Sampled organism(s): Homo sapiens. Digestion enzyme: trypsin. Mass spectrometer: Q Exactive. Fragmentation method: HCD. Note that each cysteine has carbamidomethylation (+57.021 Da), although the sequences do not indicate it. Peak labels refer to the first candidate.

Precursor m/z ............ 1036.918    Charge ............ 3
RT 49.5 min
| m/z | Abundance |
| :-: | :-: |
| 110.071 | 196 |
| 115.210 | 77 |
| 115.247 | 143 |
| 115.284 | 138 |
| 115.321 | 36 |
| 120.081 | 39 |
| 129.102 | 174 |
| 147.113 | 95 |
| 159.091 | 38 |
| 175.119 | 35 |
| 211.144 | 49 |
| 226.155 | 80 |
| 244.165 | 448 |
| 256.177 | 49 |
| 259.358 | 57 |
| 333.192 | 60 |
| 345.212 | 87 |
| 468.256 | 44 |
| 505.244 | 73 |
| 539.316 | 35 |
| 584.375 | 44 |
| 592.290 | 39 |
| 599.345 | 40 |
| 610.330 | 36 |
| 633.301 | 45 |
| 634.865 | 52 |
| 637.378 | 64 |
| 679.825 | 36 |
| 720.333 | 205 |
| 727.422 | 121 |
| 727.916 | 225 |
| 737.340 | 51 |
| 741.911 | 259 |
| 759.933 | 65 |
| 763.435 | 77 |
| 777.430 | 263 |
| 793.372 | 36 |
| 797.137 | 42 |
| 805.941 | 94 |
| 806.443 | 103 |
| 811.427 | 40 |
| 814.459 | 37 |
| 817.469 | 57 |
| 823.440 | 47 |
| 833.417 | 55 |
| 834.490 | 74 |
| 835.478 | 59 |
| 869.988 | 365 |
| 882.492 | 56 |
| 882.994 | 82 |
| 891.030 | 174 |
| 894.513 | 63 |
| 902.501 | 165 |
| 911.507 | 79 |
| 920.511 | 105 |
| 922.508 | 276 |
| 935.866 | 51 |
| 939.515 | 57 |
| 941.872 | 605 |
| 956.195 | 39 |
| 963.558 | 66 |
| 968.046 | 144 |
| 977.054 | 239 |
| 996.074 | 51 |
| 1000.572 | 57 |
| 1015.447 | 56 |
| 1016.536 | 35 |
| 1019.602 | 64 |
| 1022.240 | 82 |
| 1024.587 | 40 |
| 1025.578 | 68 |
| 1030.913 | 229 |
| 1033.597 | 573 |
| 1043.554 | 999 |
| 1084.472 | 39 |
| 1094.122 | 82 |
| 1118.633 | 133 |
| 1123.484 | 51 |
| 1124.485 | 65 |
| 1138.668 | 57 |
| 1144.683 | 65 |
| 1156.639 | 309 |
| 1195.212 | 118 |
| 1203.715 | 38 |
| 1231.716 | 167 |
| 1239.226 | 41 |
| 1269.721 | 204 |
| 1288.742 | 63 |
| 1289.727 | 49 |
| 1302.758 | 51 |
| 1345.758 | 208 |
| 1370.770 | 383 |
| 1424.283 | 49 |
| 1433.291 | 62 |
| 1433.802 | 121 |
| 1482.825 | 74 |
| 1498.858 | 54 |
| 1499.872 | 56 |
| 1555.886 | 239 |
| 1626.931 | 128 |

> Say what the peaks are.
147.11 = y1+ +K; 244.17 = y2+ +P; 345.21 = y3+ +T; 505.24 = y4+ +C; 633.30 = y5+ +Q; 720.33 = y6+ +S; 833.42 = y7+ +I; 1043.55 = y9+ +PL; 1156.64 = y10+ +I; 1269.72 = y11+ +I; 1370.77 = y12+ +T; 1498.86 = y13+ +K; 1555.89 = y14+ +G; 1626.93 = y15+ +A; 882.49 = y16++ +H; 939.52 = y18++ +GG; 1094.12 = y21++ +PVI; 941.87 = y27+++; 610.33 = b6+; 823.44 = b8+ +VN; 922.51 = b9+ +V; 1118.63 = b11+ +PV; 1231.72 = b12+ +I; 1288.74 = b13+ +G; 1345.76 = b14+ +G; 1482.83 = b15+ +H; 741.91 = b15++; 777.43 = b16++ +A; 805.94 = b17++ +G; 869.99 = b18++ +K; 920.51 = b19++ +T; 977.05 = b20++ +I; 1033.60 = b21++ +I; 1138.67 = b23++ +PL; 1195.21 = b24++ +I; 1302.76 = b26++ +SQ; 1433.29 = b28++ +CT; 129.10 = y1-H2O+; 226.16 = y2-H2O+; 911.51 = b19-H2O++; 968.05 = b20-H2O++; 1024.59 = b21-H2O++; 1424.28 = b28-H2O++; 894.51 = a9+; 1203.72 = a12+; 1030.91 = prec-H2O+++; 211.14 = internal IP; 256.18 = internal RV; 539.32 = internal PLISQ; 637.38 = internal PARVNV; 110.07 = immonium H; 806.44 = b17++ isotope; 882.99 = y16++ isotope; 1433.80 = b28++ isotope; 1499.87 = y13+ isotope

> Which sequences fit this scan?
GLDPARVNVPVIGGHAGKTIIPLISQCTPK, 0.99